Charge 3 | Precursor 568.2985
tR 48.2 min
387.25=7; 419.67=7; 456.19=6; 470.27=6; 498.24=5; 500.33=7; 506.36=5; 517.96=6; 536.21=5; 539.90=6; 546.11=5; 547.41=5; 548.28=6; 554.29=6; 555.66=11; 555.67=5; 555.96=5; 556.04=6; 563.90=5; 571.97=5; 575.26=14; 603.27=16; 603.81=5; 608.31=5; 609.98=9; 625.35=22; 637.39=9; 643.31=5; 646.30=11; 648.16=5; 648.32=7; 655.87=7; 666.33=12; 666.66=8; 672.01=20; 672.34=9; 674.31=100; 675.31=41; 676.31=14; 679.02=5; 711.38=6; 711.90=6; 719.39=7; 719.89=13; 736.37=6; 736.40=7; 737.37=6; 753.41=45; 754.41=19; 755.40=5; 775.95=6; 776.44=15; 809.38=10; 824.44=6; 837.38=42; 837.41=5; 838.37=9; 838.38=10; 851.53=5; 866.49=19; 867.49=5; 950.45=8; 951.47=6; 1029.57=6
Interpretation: RDSPFAYLQDILHK, probability 90%
PTMs: none; Theoretical neutral mass: 1701.8839 Da; Intensity explained: 52%; Backbone bonds with an ion: 6 of 13; Source protein: Ubiquinol-cytochrome-c reductase complex core protein 2, mitochondrial (P43265); Position in protein: 187-200; Precursor neutral mass: 1701.874 Da; Stretches of unproven order: R1-P4, D10-K14
Peak labels: y5 at 625.35; y6 at 753.41; y7 at 866.49; y8 at 1029.57; b4 at 456.19; b5 at 603.27; b6 at 674.31; b7 at 837.38; b8 at 950.45; b9^2 at 539.90; y5-17 at 608.31; y6-17 at 736.40; a5 at 575.26; a6 at 646.30; b6 13C at 675.31; y6 13C at 754.41; y7 13C at 867.49

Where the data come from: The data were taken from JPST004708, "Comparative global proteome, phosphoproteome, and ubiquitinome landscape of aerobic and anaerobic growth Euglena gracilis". The material is from Euglena gracilis. Protein cleavage by trypsin. Fragment masses are of low resolution, good to about 0.5 m/z.